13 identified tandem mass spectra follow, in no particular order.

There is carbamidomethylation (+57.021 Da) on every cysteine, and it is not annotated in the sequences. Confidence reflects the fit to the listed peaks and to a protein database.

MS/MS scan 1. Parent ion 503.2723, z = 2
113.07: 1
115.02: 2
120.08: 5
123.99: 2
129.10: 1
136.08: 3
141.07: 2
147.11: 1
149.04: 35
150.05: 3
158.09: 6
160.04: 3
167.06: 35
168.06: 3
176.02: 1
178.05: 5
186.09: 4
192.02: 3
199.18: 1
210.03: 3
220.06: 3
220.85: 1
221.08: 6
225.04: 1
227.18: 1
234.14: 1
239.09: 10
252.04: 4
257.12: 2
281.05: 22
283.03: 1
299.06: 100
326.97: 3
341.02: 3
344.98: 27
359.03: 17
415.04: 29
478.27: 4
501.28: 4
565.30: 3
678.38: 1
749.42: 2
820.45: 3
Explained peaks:
y1	147.11
y2	234.14
y4	478.27
y5	565.30
y6	678.38
y7	749.42
y8	820.45
b2	186.09
b3	257.12
y1-H2O	129.10
a2	158.09
imm. F	120.08
Assignment: NAAALSPFSK [good]
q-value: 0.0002

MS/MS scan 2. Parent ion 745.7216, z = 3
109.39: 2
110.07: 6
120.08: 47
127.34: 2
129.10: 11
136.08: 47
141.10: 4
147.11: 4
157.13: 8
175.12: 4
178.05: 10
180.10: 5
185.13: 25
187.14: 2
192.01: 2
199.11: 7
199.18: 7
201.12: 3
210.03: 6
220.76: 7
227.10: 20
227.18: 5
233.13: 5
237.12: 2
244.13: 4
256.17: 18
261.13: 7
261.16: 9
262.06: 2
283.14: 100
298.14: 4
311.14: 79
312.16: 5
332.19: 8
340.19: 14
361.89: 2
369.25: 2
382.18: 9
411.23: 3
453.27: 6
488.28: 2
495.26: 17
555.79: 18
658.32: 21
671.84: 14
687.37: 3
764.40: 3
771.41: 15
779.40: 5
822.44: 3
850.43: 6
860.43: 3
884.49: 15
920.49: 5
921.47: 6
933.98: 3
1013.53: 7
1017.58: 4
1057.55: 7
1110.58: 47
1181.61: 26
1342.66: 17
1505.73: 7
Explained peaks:
y1	175.12
y4	488.28
y6	764.40
y8	920.49
y9	1057.55
y12	1342.66
y12^2+	671.84
y13	1505.73
y15^2+	860.43
b2	185.13
b3	256.17
b4	369.25
a2	157.13
imm. H	110.07
imm. F	120.08
imm. Y	136.08
Assignment: LAALM[Oxidation]ITYPSTHGVFEEAIR [firm]
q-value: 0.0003

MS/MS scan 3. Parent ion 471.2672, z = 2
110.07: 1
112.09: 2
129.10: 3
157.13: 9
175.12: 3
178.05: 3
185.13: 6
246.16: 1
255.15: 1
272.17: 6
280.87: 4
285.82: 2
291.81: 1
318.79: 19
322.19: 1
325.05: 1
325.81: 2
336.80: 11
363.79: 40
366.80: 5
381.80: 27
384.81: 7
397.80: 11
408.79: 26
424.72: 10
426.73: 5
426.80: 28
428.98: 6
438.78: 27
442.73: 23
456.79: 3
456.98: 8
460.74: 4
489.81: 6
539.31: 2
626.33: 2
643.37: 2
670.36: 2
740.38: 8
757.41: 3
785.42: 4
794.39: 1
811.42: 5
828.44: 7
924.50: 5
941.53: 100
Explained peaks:
y1	175.12
y2	272.17
y5	643.37
y5^2+	322.19
y6	757.41
y7	828.44
b2	185.13
y2-NH3	255.15
y4-NH3	539.31
y5-NH3	626.33
y6-NH3	740.38
y7-NH3	811.42
a2	157.13
precursor	941.53
imm. R-NH3	112.09
Assignment: LANSQRPR [good]
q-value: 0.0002

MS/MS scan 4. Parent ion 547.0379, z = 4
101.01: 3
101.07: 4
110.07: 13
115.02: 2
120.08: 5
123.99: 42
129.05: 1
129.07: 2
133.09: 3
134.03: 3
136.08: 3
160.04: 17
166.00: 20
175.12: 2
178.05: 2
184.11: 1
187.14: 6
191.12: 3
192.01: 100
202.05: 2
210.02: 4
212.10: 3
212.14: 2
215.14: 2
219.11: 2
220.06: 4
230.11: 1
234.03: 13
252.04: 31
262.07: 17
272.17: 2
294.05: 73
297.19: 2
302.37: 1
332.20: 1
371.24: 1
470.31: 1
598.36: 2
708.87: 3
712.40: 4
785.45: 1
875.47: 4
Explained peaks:
y1	175.12
y2	272.17
y3	371.24
y4	470.31
y5	598.36
y6	712.40
y7	875.47
y12^2+	708.87
b2	129.07
b3	230.11
b3-H2O	212.10
a2	101.07
imm. H	110.07
imm. F	120.08
imm. Y	136.08
Assignment: GATLAFAHGFSIHYNQVVPR [good]
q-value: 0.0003

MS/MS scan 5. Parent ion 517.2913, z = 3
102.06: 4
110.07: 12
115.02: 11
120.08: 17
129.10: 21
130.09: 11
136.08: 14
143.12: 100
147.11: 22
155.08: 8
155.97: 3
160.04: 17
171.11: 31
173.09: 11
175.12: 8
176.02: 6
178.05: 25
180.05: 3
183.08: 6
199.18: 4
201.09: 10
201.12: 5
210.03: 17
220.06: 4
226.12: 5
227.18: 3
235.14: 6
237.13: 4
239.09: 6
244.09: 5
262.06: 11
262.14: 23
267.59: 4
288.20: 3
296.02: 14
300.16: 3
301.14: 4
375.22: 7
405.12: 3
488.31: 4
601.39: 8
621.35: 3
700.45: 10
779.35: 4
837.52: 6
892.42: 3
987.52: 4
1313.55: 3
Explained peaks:
y1	147.11
y2	262.14
y3	375.22
y4	488.31
y5	601.39
y6	700.45
y7	837.52
b2	171.11
b3	300.16
y1-H2O	129.10
y1-NH3	130.09
a2	143.12
internal-EA-CO	173.09
internal-EA-H2O	183.08
internal-LL-CO	199.18
internal-EA	201.09
internal-LL	227.18
internal-VH	237.13
internal-AGD	244.09
imm. E	102.06
imm. H	110.07
Assignment: AVEAAGDVHVLLLDK [firm]
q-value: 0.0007

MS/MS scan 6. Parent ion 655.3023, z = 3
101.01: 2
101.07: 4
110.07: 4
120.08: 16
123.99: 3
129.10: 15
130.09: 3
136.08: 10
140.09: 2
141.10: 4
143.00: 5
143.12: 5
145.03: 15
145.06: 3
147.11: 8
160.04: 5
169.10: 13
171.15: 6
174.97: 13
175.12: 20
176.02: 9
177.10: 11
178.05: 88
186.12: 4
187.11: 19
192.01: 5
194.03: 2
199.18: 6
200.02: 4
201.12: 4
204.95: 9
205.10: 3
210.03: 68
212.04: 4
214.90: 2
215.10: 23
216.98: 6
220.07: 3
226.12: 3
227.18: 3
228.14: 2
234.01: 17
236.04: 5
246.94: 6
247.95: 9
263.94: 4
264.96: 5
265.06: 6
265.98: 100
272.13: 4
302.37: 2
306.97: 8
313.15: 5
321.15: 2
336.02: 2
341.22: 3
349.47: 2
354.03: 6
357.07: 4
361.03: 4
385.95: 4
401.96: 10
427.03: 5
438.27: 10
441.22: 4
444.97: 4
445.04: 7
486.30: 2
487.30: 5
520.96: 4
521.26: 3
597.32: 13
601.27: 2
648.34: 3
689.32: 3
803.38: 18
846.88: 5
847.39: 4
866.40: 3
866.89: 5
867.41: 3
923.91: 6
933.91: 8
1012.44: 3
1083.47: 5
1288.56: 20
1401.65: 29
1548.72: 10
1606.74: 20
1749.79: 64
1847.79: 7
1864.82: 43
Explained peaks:
y1	175.12
y3	441.22
y4	597.32
y8^2+	521.26
y9^2+	601.27
y10	1288.56
y11	1401.65
y12	1548.72
y13^2+	803.38
y14^2+	846.88
y15	1749.79
y16	1864.82
b2	215.10
b3	272.13
y15-H2O^2+	866.40
y15-NH3^2+	866.89
y16-NH3	1847.79
y16-H2O^2+	923.91
a2	187.11
imm. H	110.07
imm. F	120.08
Assignment: VDGSGFLSCSELDRHER [firm]
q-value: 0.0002

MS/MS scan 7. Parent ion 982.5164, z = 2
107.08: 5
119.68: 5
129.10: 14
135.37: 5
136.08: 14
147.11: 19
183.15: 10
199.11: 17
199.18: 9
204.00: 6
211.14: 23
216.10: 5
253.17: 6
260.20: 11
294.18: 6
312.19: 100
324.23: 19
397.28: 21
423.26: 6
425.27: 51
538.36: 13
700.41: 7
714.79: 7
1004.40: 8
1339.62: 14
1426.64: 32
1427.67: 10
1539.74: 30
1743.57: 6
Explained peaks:
y1	147.11
y2	260.20
y3	423.26
y12	1339.62
y13	1426.64
y14	1539.74
b2	199.11
b3	312.19
b4	425.27
b5	538.36
y1-H2O	129.10
b3-H2O	294.18
a4	397.28
internal-PL-CO	183.15
internal-PL	211.14
internal-PLI	324.23
imm. Y	136.08
Assignment: TPLIISGQAEDSSELYIK [good]
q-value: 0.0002

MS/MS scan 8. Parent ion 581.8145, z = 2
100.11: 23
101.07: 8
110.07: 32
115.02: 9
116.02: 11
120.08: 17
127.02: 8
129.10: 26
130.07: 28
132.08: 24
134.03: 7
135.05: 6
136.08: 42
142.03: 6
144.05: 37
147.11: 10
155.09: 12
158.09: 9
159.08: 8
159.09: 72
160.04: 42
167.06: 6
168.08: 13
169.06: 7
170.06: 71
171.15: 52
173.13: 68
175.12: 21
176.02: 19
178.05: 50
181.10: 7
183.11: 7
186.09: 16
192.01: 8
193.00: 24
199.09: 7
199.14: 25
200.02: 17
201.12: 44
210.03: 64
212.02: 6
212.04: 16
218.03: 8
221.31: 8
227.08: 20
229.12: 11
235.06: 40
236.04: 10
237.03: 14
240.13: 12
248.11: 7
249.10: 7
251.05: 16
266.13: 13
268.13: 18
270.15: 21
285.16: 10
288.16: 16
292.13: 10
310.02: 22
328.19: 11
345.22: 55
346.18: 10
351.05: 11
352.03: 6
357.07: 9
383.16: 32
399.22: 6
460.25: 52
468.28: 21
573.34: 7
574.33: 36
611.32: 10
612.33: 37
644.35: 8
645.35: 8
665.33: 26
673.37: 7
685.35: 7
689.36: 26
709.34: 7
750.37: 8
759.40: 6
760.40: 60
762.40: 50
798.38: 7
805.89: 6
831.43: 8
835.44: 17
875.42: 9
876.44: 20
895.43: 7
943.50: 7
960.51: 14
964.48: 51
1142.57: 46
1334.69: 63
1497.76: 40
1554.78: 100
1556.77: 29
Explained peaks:
y1	175.12
y5	665.33
y7	835.44
y8	964.48
b2	199.14
b3	328.19
b4	399.22
y1-NH3	158.09
a2	171.15
imm. Q	101.07
imm. F	120.08
Assignment: VVEAVQQFSR [good]
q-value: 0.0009

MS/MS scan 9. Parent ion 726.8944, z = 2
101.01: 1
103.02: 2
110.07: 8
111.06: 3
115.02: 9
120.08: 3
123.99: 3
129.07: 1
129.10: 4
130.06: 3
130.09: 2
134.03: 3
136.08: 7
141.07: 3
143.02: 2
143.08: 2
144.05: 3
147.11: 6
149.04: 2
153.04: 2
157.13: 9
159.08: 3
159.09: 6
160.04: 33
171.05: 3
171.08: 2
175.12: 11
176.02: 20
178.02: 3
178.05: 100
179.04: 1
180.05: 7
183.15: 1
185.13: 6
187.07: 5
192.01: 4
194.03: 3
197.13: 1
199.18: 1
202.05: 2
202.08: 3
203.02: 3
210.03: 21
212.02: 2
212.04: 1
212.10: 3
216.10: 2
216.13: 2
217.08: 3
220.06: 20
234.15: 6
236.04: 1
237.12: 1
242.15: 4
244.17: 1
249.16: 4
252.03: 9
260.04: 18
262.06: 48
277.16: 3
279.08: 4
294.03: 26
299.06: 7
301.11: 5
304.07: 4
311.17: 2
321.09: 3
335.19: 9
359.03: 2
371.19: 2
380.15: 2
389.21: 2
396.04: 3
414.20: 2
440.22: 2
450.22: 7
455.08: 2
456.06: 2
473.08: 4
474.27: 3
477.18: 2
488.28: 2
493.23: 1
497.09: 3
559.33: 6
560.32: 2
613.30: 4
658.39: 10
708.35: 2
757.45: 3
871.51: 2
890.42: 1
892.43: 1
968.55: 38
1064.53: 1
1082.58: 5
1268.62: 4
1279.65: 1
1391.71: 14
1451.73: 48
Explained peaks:
y1	175.12
y3	389.21
y4	488.28
y5	559.33
y6	658.39
y7	757.45
y8	871.51
y9	968.55
y10	1082.58
b2	185.13
b3	242.15
b4	371.19
a2	157.13
Assignment: ALGENPNVVAVVDR [good]
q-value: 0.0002

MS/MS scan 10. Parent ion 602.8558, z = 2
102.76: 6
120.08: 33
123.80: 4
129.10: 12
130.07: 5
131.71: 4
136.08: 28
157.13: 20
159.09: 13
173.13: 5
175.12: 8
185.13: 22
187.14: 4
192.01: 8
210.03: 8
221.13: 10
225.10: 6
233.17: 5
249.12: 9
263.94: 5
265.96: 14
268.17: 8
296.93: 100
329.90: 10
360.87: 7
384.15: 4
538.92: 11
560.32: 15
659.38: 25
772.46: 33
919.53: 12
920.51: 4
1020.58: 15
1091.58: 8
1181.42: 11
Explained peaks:
y1	175.12
y5	560.32
y6	659.38
y7	772.46
y8	919.53
y9	1020.58
b2	185.13
b3-H2O	268.17
a2	157.13
imm. F	120.08
Assignment: IATFLVNLSAR [firm]
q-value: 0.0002

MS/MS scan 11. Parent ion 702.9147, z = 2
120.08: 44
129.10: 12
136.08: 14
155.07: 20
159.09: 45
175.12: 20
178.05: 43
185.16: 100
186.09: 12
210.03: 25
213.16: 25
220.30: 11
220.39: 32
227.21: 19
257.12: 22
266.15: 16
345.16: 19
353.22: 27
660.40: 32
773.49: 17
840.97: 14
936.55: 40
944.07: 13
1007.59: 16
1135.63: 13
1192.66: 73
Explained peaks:
y1	175.12
y6	660.40
y7	773.49
y8	936.55
y9	1007.59
y11	1135.63
y12	1192.66
b2	213.16
a2	185.16
internal-GGA	186.09
internal-GGAA	257.12
imm. Y	136.08
Assignment: VLGGAAYLLTGLTR [firm]
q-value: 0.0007

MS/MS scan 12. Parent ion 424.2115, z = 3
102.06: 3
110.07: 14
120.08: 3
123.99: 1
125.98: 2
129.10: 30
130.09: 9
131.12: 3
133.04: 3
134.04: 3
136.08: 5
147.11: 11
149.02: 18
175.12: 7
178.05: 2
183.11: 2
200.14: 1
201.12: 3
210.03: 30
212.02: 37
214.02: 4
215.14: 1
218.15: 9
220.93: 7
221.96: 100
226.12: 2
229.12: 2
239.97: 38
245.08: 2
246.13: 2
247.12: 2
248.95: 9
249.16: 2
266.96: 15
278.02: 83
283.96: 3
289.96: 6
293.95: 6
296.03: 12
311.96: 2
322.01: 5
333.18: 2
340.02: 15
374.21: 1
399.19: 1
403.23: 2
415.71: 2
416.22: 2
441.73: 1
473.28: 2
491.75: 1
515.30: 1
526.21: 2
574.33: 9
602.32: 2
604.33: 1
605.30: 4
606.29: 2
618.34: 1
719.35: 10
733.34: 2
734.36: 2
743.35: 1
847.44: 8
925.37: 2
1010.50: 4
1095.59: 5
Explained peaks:
y1	147.11
y2	218.15
y3	333.18
y5	606.29
y6	743.35
y1-H2O	129.10
y1-NH3	130.09
y2-H2O	200.14
y2-NH3	201.12
b2-H2O	226.12
imm. H	110.07
imm. C(cam)	133.04
Assignment: KDGNLHCLDAK [good]
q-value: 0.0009

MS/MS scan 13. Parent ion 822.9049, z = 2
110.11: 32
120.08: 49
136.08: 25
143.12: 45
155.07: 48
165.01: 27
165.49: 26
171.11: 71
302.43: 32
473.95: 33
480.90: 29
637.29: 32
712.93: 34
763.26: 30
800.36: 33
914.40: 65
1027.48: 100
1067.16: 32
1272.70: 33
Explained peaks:
y6	637.29
y7	800.36
y8	914.40
y9	1027.48
b2	171.11
a2	143.12
imm. F	120.08
imm. Y	136.08
Assignment: VASFNVLNYFNGDGK [good]
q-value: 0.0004

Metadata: Enzymatic digestion was performed using trypsin. Instrument of acquisition: Orbitrap Fusion. Fragment peaks have been charge-reduced to 1+ wherever their charge could be determined.